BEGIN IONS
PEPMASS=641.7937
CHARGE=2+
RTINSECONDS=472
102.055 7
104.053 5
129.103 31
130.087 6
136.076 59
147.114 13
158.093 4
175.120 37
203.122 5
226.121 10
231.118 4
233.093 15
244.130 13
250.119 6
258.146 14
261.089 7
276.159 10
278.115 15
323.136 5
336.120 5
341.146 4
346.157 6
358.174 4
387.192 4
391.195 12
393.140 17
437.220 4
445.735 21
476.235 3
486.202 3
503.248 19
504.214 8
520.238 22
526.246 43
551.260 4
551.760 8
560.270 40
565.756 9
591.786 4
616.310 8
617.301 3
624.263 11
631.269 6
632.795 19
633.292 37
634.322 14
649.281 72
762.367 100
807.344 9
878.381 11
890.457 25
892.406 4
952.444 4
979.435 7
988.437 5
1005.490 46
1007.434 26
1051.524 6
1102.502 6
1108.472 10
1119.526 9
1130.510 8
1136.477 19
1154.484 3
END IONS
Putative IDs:
1) MFNREEAEEK [fairly confident]
Calculated monoisotopic mass: 1281.5660 Da; Protein: ABC transporter (DEACI_0876, A0A8S0WLX2); Taxon: Acididesulfobacillus acetoxydans; Measured neutral mass: 1281.573 Da; Residues the ladder does not order: M1-E6
Assignments:
* 129.103 = y1-H2O
* 1007.434 = b8
* 1136.477 = b9
* 632.795 = prec-H2O++
* 258.146 = y2-H2O
* 147.114 = y1
* 878.381 = b7
* 1108.472 = a9
* 276.159 = y2
* 807.344 = b6
* 504.214 = b8++
* 979.435 = a8
* 102.055 = E immonium
* 130.087 = y1-NH3
* 104.053 = M immonium
* 387.192 = y3-H2O
* 476.235 = y4
Probably mixed in: YNDKLEETDR/2 at m/z 641.80, with y1 175.120, b2 278.115, y3 391.195, b3 393.140, y4 520.238, b5 634.322, y5 649.281, y6 762.367, y7 890.457, b7 892.406, y8 1005.490, y9 1119.526

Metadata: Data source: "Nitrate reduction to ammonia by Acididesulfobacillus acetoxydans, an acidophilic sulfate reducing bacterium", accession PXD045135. The sample derives from Acididesulfobacillus acetoxydans. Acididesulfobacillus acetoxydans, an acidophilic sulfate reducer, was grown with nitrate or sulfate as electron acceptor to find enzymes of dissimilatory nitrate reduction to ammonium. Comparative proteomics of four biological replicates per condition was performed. The sample was digested using trypsin. Spectra from Orbitrap Exploris 480, fragmentation method HCD.